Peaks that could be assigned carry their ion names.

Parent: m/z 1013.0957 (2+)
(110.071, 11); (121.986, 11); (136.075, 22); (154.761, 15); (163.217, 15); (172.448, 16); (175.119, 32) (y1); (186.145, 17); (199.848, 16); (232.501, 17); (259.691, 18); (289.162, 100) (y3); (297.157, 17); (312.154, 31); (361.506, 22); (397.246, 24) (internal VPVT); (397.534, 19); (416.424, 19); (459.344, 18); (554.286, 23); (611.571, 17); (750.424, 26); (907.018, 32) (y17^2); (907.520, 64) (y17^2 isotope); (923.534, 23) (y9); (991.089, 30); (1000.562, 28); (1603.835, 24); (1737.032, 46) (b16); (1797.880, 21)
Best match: IVPVTPPELRPLVPLDGGR
Chance of being right: 0.60
Alternative assignments: none of these, probability 0.40

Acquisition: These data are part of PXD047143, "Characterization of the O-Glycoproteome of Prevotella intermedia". The origin of the sample is Prevotella intermedia ATCC 25611 = DSM 20706. Conditions of this sample: strain: ATCC 25611. Proteolysis was carried out with trypsin. For these measurements the instrument was Orbitrap Fusion Lumos.